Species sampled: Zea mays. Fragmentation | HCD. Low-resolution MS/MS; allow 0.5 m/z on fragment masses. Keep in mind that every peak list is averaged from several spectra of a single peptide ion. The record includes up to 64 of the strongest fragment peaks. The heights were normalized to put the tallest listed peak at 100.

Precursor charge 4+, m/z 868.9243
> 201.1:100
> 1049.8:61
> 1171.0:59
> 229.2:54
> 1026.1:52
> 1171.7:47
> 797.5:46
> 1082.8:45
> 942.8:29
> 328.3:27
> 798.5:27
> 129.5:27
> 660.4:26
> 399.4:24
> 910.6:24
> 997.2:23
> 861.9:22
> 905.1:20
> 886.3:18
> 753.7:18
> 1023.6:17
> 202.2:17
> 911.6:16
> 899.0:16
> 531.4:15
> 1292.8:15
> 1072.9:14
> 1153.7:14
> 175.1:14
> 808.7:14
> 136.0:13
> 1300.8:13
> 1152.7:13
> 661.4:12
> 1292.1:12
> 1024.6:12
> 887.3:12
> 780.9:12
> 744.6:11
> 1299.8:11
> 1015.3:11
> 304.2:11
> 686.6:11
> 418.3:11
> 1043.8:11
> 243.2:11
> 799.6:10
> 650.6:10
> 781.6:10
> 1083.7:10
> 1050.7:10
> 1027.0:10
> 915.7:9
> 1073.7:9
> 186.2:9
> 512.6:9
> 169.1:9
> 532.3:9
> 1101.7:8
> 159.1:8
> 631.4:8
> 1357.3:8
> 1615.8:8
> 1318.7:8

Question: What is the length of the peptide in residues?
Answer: It contains 31 residues.

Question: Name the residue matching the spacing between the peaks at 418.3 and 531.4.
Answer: For a gap of 113.1, the match is leucine or isoleucine (L/I), with residue mass 113.1.

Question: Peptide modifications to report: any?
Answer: No, nothing to report.

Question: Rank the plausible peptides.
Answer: DIVASYLEGGKPVDEEGVEDAFELLHEINER
Confidence in the match: 99%
Alternative assignments: none in contention

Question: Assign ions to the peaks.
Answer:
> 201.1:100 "a2"
> 1049.8:61 "?"
> 1171.0:59 "y20 2+"
> 229.2:54 "b2"
> 1026.1:52 "?"
> 1171.7:47 "?"
> 797.5:46 "y6"
> 1082.8:45 "?"
> 942.8:29 "?"
> 328.3:27 "b3"
> 798.5:27 "y6 13C"
> 129.5:27 "?"
> 660.4:26 "y5"
> 399.4:24 "b4 or y6 2+"
> 910.6:24 "y7"
> 997.2:23 "?"
> 861.9:22 "?"
> 905.1:20 "?"
> 886.3:18 "y15 2+"
> 753.7:18 "?"
> 1023.6:17 "y8"
> 202.2:17 "?"
> 911.6:16 "y7 13C"
> 899.0:16 "?"
> 531.4:15 "y4"
> 1292.8:15 "?"
> 1072.9:14 "y18 2+"
> 1153.7:14 "?"
> 175.1:14 "y1"
> 808.7:14 "?"
> 136.0:13 "Imm-Y"
> 1300.8:13 "?"
> 1152.7:13 "y9"
> 661.4:12 "y5 13C"
> 1292.1:12 "y23 2+"
> 1024.6:12 "y8 13C"
> 887.3:12 "?"
> 780.9:12 "y20 3+"
> 744.6:11 "?"
> 1299.8:11 "y10"
> 1015.3:11 "y17 2+"
> 304.2:11 "y2"
> 686.6:11 "?"
> 418.3:11 "y3"
> 1043.8:11 "?"
> 243.2:11 "?"
> 799.6:10 "?"
> 650.6:10 "y10 2+"
> 781.6:10 "?"
> 1083.7:10 "?"
> 1050.7:10 "?"
> 1027.0:10 "?"
> 915.7:9 "?"
> 1073.7:9 "?"
> 186.2:9 "?"
> 512.6:9 "y8 2+"
> 169.1:9 "?"
> 532.3:9 "?"
> 1101.7:8 "?"
> 159.1:8 "?"
> 631.4:8 "b6-H2O"
> 1357.3:8 "?"
> 1615.8:8 "?"
> 1318.7:8 "?"